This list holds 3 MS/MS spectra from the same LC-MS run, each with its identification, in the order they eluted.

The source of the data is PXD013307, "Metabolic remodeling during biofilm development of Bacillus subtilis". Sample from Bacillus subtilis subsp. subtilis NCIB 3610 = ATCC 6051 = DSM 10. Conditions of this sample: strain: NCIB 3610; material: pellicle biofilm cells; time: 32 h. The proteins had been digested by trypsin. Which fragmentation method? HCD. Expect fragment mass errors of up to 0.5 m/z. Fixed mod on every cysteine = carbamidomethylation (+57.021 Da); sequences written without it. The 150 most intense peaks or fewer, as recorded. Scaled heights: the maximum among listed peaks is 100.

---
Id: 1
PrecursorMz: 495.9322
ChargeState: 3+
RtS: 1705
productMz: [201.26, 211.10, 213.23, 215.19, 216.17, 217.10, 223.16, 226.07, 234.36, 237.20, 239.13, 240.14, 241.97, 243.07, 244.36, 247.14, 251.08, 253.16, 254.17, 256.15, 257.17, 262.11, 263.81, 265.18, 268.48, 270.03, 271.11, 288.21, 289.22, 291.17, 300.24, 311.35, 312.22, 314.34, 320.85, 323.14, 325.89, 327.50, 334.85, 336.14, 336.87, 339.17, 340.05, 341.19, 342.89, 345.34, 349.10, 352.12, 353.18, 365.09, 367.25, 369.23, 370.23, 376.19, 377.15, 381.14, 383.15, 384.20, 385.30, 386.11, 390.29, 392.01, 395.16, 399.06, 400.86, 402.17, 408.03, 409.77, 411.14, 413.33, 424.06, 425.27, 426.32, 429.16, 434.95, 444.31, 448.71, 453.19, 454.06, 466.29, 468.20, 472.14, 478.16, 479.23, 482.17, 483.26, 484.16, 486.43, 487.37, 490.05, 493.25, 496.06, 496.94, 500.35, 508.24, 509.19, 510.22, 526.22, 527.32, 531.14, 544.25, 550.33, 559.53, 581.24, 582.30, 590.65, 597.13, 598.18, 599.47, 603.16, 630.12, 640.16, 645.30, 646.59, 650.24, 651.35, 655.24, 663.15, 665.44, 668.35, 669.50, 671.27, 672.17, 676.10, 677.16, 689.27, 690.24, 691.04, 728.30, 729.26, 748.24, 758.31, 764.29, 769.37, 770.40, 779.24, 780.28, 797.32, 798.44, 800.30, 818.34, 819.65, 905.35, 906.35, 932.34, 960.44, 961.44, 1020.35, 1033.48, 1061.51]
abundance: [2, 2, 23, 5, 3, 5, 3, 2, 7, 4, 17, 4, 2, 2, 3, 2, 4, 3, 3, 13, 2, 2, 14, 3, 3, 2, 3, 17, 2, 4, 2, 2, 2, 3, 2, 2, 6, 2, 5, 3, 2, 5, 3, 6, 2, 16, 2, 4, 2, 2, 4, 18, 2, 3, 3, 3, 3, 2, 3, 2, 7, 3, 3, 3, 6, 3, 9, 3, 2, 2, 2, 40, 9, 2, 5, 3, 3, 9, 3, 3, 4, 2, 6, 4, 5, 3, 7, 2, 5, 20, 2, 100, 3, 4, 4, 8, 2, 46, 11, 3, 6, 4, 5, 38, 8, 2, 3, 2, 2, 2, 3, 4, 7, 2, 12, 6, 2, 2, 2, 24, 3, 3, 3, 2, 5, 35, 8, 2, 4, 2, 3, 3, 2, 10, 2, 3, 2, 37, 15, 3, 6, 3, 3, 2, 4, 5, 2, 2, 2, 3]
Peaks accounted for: y2 288.21, y3 425.27, y3²⁺ 213.23, y4 526.22, y4²⁺ 263.81, y5 689.27, y5²⁺ 345.34, y6 818.34, y7 905.35, y7²⁺ 453.19, y8 1020.35, y9²⁺ 559.53, b2 256.15, b3 369.23, b4 466.29, b5 581.24, b5²⁺ 291.17, b6 668.35, b6²⁺ 334.85, b7 797.32, b8 960.44, b9 1061.51, b2-NH3 239.13, b6-H2O²⁺ 325.89, b7-H2O²⁺ 390.29, a3 341.19, p-H2O³⁺ 490.05, b3+i 370.23, y3+i 426.32, y4+i 527.32, b5+i 582.30, b6+i 669.50, y5+i 690.24, b7+i 798.44, y7+i 906.35, b8+i 961.44
First choice: VRIPDSEYTHIR
Estimated probability: 99%
Elemental formula: C65H104N20O20 | Mass error: +0.8 ppm | Matched intensity: 50% | Cleavages seen: 9 of 11 | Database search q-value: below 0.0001 | Residues the ladder does not order: V1-R2, I11-R12

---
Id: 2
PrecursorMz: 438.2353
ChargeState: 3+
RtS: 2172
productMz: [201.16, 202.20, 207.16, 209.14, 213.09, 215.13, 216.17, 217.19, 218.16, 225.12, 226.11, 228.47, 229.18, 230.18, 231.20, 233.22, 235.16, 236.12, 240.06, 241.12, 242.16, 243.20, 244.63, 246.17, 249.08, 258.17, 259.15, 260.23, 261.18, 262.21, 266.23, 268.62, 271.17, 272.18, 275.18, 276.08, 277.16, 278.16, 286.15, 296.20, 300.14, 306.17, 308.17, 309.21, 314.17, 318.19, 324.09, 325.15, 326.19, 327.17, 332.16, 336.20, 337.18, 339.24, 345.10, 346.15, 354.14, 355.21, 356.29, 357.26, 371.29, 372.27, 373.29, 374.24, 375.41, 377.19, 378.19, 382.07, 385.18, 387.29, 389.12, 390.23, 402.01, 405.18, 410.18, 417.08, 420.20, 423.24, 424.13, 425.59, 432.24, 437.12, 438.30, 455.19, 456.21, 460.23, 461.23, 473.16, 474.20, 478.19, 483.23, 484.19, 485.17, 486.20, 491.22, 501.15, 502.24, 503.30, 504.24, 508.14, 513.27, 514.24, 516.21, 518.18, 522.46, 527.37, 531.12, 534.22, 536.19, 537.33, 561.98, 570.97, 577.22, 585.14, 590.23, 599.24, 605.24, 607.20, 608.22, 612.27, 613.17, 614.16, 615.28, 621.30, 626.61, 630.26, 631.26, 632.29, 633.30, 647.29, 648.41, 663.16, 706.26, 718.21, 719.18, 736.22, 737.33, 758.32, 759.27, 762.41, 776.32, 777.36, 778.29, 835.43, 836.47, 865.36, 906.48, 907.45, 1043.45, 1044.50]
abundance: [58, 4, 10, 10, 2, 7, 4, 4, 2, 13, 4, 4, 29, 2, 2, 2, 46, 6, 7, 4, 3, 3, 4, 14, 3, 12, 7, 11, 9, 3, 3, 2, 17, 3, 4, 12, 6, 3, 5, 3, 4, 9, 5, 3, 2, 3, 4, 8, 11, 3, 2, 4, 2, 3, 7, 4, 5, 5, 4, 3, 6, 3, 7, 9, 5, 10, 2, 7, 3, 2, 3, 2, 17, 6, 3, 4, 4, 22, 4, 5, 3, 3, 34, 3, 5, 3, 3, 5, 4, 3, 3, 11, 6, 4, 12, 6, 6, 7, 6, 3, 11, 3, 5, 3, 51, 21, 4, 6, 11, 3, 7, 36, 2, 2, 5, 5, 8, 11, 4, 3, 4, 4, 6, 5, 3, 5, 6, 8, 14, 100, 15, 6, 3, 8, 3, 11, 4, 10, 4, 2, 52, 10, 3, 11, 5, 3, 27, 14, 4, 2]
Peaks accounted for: y2 276.08, y3 423.24, y4 536.19, y5 607.20, y6 736.22, y7 835.43, y8 906.48, y9²⁺ 522.46, y10²⁺ 570.97, b5 478.19, b6 577.22, b7 706.26, y2-H2O 258.17, y9-H2O²⁺ 513.27, y3+i 424.13, y4+i 537.33, y5+i 608.22, y6+i 737.33, y7+i 836.47, y8+i 907.45
First choice: ATPHAVEALFEK
Estimated probability: 99%
Elemental formula: C60H93N15O18 | Mass error: +1.3 ppm | Matched intensity: 21% | Cleavages seen: 9 of 11 | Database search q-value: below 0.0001 | Residues the ladder does not order: A1-T2, E11-K12

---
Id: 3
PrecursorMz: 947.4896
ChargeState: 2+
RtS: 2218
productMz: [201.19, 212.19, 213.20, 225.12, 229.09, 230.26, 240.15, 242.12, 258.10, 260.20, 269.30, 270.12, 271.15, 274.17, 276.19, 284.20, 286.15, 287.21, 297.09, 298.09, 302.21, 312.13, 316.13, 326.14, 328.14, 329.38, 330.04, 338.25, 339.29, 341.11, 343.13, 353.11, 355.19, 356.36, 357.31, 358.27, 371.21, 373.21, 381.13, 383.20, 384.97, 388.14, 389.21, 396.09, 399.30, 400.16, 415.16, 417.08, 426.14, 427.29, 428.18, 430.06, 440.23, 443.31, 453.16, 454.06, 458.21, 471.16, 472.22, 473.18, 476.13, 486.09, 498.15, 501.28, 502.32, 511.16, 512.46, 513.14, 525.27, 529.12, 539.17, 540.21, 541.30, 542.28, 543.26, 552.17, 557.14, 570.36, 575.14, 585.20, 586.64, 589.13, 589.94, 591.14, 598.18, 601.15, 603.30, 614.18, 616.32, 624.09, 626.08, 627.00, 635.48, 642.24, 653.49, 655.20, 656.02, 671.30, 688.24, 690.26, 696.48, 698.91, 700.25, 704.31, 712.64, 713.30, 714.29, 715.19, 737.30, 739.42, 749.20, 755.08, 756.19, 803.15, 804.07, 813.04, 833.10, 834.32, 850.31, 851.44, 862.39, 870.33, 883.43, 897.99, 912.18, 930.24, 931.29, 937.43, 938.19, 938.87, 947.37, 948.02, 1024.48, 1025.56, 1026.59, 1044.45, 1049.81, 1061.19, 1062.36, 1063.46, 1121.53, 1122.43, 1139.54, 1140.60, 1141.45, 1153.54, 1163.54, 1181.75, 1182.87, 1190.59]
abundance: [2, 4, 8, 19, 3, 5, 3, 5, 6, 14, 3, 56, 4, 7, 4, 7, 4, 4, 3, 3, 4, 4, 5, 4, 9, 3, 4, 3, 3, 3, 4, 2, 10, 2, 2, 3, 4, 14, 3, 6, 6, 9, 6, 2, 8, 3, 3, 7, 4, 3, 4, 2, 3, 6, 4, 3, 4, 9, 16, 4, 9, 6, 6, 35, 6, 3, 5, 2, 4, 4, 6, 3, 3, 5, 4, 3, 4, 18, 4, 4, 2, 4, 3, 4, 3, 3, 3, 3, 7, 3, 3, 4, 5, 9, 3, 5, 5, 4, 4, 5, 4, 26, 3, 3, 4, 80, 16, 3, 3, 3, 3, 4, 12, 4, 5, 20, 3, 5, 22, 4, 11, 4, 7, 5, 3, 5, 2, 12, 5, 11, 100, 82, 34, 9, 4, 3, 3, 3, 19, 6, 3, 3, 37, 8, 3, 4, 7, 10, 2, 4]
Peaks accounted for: y2 274.17, y3 388.14, y4 501.28, y5 616.32, y6 713.30, y7 850.31, y8 937.43, y9 1024.48, y10 1139.54, y10²⁺ 570.36, y13²⁺ 698.91, y15²⁺ 813.04, y16²⁺ 862.39, b3 270.12, b4 383.20, b6 585.20, b7 642.24, b9 870.33, b11 1044.45, y3-NH3 371.21, y10-H2O 1121.53, b12-H2O 1163.54, a3 242.12, a4 355.19, y4+i 502.32, y6+i 714.29, y7+i 851.44, y9+i 1025.56, y10+i 1140.60
First choice: VAVIDSGIDSSHPDLNVR
Estimated probability: 99%
Elemental formula: C80H132N24O29 | Mass error: +2.9 ppm | Matched intensity: 39% | Cleavages seen: 15 of 17 | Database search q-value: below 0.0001 | Residues the ladder does not order: V1-A2, V17-R18